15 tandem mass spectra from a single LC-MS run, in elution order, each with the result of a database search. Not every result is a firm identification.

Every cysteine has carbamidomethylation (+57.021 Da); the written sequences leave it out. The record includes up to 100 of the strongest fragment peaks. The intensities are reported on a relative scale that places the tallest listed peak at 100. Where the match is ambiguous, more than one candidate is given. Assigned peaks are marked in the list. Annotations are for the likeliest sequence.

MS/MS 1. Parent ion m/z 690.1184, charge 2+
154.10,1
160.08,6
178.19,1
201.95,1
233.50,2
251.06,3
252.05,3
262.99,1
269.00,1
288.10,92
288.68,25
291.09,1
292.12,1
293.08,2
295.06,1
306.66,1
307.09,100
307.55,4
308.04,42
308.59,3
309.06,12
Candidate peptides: no peptide assigned
Observed mass: 1378.222 Da

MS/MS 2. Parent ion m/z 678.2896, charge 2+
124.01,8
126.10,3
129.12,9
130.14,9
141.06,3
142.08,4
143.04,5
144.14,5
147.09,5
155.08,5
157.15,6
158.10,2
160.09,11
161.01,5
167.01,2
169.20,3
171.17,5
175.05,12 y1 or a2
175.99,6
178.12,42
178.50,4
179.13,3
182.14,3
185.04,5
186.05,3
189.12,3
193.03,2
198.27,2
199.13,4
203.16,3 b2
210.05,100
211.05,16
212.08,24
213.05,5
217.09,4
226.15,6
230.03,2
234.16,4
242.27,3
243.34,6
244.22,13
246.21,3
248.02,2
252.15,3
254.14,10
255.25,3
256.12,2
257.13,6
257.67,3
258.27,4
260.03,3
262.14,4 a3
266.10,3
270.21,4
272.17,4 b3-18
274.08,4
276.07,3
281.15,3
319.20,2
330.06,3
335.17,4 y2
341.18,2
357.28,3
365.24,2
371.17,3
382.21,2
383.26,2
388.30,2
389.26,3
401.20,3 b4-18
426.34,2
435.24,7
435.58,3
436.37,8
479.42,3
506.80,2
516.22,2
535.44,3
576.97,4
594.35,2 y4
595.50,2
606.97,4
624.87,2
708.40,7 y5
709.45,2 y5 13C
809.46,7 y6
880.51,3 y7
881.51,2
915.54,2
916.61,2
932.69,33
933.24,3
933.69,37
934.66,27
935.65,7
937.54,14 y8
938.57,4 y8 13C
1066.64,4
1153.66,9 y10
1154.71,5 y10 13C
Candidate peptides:
- TTSEGATNCVCR (probable)
Formula: C50H86N18O22S2 | Explained intensity: 12% | Bonds covered: 7 of 11 | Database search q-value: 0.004 | Observed mass: 1354.565 Da

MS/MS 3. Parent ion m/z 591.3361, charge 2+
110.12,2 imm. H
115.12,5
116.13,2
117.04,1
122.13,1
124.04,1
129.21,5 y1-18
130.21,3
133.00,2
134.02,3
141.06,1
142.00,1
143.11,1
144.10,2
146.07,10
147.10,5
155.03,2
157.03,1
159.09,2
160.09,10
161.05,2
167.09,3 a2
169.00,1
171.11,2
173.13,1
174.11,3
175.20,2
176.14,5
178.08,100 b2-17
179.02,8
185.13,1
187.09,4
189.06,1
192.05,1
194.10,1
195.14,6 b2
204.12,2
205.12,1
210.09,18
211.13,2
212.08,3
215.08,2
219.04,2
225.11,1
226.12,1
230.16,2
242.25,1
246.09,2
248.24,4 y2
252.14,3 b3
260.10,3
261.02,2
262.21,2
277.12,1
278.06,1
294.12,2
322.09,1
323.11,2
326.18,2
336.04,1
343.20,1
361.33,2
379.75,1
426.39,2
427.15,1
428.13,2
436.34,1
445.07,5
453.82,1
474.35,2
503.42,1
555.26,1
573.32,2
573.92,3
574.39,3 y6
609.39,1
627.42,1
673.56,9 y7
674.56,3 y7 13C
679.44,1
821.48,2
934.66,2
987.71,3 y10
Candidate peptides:
- GHGEKVAAALTK (probable)
Formula: C51H88N16O16 | Explained intensity: 46% | Bonds covered: 5 of 11 | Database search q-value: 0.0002 | Observed mass: 1180.658 Da

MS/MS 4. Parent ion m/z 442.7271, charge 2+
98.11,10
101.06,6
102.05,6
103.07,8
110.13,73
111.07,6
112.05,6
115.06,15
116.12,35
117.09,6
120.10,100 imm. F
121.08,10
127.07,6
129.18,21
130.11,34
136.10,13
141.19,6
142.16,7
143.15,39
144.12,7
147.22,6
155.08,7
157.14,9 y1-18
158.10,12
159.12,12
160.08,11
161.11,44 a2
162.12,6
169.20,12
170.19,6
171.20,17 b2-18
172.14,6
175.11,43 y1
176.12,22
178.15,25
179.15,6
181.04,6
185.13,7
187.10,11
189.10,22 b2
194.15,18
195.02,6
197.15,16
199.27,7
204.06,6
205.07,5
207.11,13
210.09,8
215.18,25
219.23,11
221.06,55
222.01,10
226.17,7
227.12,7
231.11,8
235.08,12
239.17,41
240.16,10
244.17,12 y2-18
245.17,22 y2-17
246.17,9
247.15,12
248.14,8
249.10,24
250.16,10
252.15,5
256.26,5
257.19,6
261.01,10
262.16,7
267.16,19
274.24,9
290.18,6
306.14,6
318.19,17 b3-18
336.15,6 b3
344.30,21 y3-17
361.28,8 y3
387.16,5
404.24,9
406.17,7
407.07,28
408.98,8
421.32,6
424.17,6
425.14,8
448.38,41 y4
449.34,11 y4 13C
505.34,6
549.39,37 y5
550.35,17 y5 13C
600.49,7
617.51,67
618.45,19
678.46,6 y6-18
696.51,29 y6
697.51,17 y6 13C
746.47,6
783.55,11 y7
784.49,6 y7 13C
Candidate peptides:
- TSFTSVSR (confident)
Formula: C37H61N11O14 | Explained intensity: 32% | Bonds covered: 6 of 7 | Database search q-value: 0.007 | Observed mass: 883.440 Da

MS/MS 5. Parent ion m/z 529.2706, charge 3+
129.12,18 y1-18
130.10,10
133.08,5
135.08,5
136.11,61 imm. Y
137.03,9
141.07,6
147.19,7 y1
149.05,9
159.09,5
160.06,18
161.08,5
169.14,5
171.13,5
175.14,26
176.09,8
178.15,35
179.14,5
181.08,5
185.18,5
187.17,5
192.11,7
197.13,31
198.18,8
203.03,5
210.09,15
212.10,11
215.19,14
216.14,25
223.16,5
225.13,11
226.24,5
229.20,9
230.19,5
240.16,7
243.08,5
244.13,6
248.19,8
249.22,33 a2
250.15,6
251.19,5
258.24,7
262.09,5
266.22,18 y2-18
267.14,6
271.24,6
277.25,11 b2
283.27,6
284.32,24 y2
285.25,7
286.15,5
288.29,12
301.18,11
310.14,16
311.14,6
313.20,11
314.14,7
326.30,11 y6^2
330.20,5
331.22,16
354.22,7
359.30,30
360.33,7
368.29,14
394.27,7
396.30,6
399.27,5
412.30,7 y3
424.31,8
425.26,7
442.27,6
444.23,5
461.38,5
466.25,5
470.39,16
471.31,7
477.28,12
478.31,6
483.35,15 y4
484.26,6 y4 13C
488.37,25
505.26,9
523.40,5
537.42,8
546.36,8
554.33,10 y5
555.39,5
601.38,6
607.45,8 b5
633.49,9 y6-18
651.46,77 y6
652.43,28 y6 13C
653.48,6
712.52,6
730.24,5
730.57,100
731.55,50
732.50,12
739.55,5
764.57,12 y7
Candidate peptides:
- LYSQDSQLPAAQHK (confident)
Formula: C69H108N20O23 | Explained intensity: 29% | Bonds covered: 9 of 13 | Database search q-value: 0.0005 | Observed mass: 1584.790 Da

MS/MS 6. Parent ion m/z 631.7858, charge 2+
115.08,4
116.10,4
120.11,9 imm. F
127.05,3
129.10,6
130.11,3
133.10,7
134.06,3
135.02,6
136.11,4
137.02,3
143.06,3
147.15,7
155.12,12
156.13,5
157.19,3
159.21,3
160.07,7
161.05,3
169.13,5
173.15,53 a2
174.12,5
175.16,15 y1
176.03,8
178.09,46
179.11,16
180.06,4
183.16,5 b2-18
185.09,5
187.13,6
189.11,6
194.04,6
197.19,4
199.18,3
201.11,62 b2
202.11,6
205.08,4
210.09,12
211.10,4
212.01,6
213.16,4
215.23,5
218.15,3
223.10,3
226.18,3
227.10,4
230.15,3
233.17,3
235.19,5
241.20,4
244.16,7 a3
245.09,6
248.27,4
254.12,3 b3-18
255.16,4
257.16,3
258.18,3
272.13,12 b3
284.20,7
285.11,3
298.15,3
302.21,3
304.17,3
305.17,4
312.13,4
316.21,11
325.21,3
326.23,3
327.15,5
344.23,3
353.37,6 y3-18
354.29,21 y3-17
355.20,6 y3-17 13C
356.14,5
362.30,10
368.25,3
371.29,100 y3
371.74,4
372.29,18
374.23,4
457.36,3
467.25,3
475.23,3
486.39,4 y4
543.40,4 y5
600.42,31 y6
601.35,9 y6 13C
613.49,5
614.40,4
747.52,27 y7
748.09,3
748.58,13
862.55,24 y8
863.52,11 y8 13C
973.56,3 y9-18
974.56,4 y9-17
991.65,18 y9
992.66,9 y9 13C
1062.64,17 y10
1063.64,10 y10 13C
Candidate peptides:
- AEAEDFGGDPVR (confident)
Formula: C53H79N15O21 | Explained intensity: 53% | Bonds covered: 9 of 11 | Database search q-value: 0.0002 | Observed mass: 1261.557 Da

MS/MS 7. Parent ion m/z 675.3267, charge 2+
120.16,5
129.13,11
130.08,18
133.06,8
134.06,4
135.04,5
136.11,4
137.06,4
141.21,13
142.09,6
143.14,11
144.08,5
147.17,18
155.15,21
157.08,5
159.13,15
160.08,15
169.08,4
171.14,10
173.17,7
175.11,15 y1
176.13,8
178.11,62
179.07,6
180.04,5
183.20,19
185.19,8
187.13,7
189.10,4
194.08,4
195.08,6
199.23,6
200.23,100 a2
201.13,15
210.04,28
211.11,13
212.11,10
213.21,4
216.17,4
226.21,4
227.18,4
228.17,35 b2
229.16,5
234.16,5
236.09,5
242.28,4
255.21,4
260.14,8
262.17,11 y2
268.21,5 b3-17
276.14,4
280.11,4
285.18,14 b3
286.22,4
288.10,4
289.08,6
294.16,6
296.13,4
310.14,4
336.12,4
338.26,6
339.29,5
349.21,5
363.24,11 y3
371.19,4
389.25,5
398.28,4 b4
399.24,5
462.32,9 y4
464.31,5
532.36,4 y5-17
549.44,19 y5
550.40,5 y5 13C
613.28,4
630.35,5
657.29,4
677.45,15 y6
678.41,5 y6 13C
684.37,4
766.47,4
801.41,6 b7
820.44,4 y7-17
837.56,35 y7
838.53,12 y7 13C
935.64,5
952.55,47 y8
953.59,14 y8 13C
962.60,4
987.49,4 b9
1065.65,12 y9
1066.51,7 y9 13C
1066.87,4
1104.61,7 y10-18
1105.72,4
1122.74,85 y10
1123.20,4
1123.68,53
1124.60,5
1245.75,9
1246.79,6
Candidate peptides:
- NIGLDCQSVTSR (confident)
Formula: C53H92N18O21S | Explained intensity: 44% | Bonds covered: 10 of 11 | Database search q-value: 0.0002 | Observed mass: 1348.639 Da

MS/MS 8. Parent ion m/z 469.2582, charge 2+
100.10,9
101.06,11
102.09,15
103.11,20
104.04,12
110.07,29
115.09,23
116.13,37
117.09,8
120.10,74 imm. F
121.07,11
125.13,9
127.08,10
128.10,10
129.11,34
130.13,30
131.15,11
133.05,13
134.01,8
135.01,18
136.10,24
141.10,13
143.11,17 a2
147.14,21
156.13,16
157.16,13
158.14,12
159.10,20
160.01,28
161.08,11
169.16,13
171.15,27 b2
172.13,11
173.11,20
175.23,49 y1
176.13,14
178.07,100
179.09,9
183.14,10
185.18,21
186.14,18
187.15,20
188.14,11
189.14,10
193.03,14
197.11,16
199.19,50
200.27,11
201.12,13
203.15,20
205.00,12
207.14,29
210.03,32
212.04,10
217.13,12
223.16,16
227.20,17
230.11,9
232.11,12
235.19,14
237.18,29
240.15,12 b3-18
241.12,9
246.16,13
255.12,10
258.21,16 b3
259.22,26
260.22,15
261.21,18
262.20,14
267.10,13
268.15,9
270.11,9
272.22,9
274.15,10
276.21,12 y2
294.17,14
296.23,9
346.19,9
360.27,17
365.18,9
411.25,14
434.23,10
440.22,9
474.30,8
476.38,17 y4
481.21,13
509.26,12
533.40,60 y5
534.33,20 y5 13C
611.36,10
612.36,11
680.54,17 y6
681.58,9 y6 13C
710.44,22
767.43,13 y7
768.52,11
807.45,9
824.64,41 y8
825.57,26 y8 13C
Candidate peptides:
- LGSFGSITR (confident)
Formula: C41H68N12O13 | Explained intensity: 23% | Bonds covered: 7 of 8 | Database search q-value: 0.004 | Observed mass: 936.502 Da

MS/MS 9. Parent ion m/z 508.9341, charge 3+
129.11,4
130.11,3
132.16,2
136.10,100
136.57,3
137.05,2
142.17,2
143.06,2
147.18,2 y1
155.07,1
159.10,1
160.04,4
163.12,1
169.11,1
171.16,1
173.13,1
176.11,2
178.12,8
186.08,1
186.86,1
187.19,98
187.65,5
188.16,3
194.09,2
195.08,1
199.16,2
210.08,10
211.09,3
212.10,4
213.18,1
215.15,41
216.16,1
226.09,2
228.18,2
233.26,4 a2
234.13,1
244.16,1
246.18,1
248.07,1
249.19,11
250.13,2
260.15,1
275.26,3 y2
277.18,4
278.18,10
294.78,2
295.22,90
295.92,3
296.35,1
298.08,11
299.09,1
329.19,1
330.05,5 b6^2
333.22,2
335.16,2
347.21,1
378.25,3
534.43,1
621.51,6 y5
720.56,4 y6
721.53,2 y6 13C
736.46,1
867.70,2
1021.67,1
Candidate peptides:
- IFENGPFVSCVKK (probable)
Formula: C70H109N17O19S | Explained intensity: 5% | Bonds covered: 5 of 12 | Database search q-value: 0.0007 | Observed mass: 1523.780 Da

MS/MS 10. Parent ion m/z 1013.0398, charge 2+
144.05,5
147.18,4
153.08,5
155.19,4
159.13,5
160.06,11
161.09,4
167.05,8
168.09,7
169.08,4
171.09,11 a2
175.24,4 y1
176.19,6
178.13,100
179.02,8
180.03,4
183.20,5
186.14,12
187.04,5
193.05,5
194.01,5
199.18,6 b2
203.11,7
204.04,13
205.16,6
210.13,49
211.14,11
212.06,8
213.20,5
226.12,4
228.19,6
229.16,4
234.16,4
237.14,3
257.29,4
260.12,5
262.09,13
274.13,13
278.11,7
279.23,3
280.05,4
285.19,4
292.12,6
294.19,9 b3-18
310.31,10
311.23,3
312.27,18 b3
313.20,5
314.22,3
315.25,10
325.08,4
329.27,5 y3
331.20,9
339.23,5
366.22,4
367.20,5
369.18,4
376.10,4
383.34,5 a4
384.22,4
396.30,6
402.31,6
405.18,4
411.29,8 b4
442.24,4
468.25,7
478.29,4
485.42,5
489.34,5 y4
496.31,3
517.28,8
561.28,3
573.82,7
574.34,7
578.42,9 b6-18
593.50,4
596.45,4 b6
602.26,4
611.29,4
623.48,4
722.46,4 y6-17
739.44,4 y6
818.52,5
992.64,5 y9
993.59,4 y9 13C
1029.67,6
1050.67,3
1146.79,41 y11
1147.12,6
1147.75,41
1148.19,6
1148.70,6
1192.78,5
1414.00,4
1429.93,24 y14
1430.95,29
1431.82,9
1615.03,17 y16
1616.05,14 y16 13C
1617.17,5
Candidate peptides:
- TPIVGQPSVPGGPVHLCPGR (confident)
Formula: C89H145N27O25S | Explained intensity: 23% | Bonds covered: 10 of 19 | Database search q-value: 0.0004 | Observed mass: 2024.065 Da

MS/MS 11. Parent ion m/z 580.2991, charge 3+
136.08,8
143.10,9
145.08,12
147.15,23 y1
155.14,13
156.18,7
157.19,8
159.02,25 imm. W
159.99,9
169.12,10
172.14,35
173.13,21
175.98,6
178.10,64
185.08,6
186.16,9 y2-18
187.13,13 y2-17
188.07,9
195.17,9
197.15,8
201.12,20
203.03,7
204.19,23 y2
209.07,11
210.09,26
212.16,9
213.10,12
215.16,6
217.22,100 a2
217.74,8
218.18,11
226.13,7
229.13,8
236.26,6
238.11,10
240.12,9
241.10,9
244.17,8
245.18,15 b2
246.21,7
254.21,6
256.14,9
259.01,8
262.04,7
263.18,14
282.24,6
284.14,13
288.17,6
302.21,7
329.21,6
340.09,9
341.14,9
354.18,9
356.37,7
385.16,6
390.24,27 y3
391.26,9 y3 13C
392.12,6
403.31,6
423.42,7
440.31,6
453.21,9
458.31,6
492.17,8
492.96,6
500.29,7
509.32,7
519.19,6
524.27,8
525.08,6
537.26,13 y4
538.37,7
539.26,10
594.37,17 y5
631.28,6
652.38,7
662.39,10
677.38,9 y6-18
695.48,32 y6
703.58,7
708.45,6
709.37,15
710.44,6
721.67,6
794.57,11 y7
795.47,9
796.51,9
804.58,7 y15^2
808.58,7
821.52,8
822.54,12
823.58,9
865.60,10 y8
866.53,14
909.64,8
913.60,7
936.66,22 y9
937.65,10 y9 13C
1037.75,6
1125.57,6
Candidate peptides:
- MLTAEEKAAVTGFWGK (confident)
Formula: C79H123N19O23S | Explained intensity: 32% | Bonds covered: 11 of 15 | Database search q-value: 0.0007 | Observed mass: 1737.875 Da

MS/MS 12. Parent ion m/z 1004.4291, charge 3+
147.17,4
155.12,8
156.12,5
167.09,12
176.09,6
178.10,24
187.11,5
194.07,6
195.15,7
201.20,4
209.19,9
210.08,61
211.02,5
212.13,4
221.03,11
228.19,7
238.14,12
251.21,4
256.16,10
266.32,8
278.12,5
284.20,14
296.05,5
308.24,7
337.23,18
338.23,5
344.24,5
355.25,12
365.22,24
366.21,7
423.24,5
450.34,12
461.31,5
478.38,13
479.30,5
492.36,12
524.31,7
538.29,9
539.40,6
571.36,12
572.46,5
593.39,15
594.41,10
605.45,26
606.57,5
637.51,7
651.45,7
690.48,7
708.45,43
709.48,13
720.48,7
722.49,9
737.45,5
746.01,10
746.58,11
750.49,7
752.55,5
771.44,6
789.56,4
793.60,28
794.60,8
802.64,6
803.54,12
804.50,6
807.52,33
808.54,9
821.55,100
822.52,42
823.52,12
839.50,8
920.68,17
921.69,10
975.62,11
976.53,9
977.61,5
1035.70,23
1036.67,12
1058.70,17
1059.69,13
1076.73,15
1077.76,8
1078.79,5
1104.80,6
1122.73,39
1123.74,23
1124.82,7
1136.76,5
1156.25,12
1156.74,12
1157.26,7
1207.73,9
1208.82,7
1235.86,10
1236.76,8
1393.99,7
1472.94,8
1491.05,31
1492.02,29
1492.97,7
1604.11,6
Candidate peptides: unknown
Observed mass: 3010.265 Da

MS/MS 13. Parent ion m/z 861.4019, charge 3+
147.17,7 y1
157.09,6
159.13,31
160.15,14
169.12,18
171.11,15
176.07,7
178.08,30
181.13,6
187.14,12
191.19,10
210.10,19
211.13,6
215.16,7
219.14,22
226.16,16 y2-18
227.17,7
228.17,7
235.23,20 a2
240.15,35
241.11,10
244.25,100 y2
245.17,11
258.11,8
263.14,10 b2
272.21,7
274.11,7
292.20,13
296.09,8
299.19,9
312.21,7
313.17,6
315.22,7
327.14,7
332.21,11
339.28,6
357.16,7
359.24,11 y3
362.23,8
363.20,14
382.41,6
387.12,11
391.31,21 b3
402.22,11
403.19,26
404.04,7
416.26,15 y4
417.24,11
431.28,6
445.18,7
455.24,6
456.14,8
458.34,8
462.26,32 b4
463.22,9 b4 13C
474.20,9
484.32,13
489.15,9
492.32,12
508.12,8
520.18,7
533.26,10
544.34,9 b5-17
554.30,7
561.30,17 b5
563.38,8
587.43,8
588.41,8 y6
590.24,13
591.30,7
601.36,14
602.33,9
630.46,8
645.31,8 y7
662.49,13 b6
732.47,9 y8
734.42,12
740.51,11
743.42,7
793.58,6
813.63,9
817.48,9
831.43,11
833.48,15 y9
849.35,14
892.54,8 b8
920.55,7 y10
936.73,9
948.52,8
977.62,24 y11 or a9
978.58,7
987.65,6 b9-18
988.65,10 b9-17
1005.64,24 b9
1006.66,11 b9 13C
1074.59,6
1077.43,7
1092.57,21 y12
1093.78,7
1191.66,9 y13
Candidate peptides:
- VYQAVTDDLPAAFVDGSTSGGDGDPK (confident)
Formula: C111H168N28O43 | Explained intensity: 36% | Bonds covered: 18 of 25 | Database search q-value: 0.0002 | Observed mass: 2581.184 Da

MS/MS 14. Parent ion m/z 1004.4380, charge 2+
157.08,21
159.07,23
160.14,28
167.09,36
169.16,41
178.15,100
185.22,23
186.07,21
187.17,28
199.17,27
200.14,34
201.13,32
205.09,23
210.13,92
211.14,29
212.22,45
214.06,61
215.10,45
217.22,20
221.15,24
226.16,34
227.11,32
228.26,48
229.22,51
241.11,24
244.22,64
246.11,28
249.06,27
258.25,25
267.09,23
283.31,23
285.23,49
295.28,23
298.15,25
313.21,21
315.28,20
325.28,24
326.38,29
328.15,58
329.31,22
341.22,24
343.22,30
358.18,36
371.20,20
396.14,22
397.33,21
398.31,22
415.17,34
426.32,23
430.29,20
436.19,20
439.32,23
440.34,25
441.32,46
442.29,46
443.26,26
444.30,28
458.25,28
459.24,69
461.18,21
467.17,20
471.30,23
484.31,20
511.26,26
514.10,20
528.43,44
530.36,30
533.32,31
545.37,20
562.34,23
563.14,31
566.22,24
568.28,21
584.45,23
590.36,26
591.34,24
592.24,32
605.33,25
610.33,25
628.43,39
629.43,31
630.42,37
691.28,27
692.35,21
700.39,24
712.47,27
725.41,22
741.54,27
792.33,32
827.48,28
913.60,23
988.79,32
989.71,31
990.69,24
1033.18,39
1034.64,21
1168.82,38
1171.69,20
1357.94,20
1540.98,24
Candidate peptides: not identified
Observed mass: 2006.861 Da

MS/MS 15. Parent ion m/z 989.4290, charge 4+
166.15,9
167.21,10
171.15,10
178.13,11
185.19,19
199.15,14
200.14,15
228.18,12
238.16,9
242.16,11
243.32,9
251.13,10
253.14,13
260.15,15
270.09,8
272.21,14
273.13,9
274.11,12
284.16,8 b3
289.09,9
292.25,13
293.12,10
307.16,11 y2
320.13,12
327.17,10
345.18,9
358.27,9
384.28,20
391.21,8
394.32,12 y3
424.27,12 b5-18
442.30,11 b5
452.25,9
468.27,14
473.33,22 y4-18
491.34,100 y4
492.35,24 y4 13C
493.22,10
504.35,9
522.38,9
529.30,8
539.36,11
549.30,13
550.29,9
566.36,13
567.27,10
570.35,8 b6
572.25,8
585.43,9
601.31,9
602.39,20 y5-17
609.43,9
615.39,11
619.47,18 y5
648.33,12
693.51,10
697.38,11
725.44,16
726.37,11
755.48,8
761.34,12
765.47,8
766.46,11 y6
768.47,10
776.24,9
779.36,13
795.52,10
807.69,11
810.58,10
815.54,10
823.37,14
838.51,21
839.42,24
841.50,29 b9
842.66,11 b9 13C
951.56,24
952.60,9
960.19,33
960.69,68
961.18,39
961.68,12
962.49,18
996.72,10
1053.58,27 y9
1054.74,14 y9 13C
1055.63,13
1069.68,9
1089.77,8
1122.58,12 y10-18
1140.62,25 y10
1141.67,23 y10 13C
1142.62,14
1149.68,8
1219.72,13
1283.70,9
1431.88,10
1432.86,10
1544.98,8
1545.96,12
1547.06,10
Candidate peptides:
- ADPSAQTGICM[Oxidation]AVEGDNCVFDGVIYQSGETFQPSCK (probable)
Formula: C165H252N44O61S4 | Explained intensity: 28% | Bonds covered: 11 of 35 | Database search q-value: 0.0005 | Observed mass: 3953.687 Da

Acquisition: Enzyme: trypsin. Ions fragmented via HCD. The fragment scans are low resolution (about ±0.5 m/z).